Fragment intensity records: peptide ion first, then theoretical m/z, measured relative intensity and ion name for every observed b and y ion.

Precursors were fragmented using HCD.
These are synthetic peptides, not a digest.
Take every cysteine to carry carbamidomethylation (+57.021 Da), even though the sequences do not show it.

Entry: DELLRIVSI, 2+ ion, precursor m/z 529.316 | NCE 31
```
132.102,42 [y1]
219.134,98 [y2]
245.077,85 [b2]
314.177,8 [b5^2]
318.202,3 [y3]
358.161,17 [b3]
370.719,3 [b6^2]
407.281,2 [y7^2]
471.245,2 [b4]
587.388,42 [y5]
627.346,48 [b5]
700.472,85 [y6]
740.430,52 [b6]
813.556,100 [y7]
839.499,85 [b7]
926.531,36 [b8]
```

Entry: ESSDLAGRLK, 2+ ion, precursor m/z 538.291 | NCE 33
```
147.113,6 [y1]
217.082,7 [b2]
260.197,3 [y2]
272.682,1 [y5^2]
304.114,1 [b3]
329.224,12 [y6^2]
386.737,6 [y7^2]
408.696,1 [b8^2]
419.141,8 [b4]
430.253,14 [y8^2]
473.319,50 [y4]
473.769,15 [y9^2]
532.225,1 [b5]
544.357,100 [y5]
603.262,1 [b6]
657.441,41 [y6]
772.468,24 [y7]
816.385,4 [b8]
859.500,32 [y8]
929.469,3 [b9]
946.532,7 [y9]
```

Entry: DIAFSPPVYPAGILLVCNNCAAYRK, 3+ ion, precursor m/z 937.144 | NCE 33
```
147.113,2 [y1]
229.118,81 [b2]
300.155,80 [b3]
303.214,3 [y2]
447.224,16 [b4]
466.277,3 [y3]
534.256,9 [b5]
537.314,4 [y4]
578.753,5 [y9^2]
608.352,4 [y5]
628.287,4 [y10^2]
631.309,1 [b6]
684.829,2 [y11^2]
741.371,2 [y12^2]
768.382,4 [y6]
826.424,2 [y14^2]
861.943,2 [y15^2]
882.425,6 [y7]
910.469,32 [y16^2]
992.001,18 [y17^2]
996.468,7 [y8]
1041.535,3 [y18^2]
1090.061,18 [y19^2]
1138.588,100 [y20^2]
1156.499,21 [y9]
1182.104,8 [y21^2]
1255.567,13 [y10]
1368.651,12 [y11]
1481.735,11 [y12]
1594.819,2 [y13]
1651.841,4 [y14]
1819.931,19 [y16]
1982.994,3 [y17]
```

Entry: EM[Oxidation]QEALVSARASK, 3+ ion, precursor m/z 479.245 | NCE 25
```
147.113,4 [y1]
234.145,1 [y2]
266.664,2 [y5^2]
277.085,6 [b2]
310.180,20 [y6^2]
359.714,22 [y7^2]
416.256,26 [y8^2]
451.775,51 [y9^2]
461.283,1 [y4]
516.296,41 [y10^2]
532.320,3 [y5]
534.186,1 [b4]
580.325,100 [y11^2]
605.224,5 [b5]
619.352,23 [y6]
645.311,1 [b12^2]
653.843,3 [y12^2]
718.308,6 [b6]
718.421,11 [y7]
831.505,2 [y8]
902.542,2 [y9]
```